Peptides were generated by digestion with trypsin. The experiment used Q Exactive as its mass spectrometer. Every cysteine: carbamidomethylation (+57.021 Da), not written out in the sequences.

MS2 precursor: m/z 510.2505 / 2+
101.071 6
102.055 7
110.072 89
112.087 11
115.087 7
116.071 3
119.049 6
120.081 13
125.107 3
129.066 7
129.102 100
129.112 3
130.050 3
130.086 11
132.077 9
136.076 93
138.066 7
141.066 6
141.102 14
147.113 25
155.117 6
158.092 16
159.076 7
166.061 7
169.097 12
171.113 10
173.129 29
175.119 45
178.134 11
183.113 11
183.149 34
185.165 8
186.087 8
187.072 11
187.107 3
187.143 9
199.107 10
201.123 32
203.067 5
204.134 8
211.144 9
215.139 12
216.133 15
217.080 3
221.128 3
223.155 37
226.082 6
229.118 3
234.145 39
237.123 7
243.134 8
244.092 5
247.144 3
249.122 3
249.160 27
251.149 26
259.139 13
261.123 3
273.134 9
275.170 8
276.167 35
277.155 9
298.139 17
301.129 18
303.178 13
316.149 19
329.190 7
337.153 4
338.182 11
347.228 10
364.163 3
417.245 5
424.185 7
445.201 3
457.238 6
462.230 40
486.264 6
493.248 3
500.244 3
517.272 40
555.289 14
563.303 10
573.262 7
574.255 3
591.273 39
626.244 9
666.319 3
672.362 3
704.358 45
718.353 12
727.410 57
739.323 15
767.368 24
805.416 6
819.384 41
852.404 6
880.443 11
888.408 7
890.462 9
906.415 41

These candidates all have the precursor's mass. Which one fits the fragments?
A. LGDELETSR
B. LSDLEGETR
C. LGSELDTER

Selected: B, LSDLEGETR. Matches among the b and y ions: 3 for A, 9 for B and 3 for C.

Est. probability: 90%
Annotation: immonium E (102.055); immonium R-NH3 (112.087); immonium R (129.112); y1-NH3 (158.092); a2 (173.129); y1 (175.119); b2-H2O (183.113); b2 (201.123); y2-NH3 (259.139); y2 (276.167); b3-H2O (298.139); b3 (316.149); y4-NH3 (445.201); y4 (462.230); y5-H2O (573.262); y5 (591.273); y6 (704.358); y7 (819.384); y8-H2O (888.408); y8 (906.415)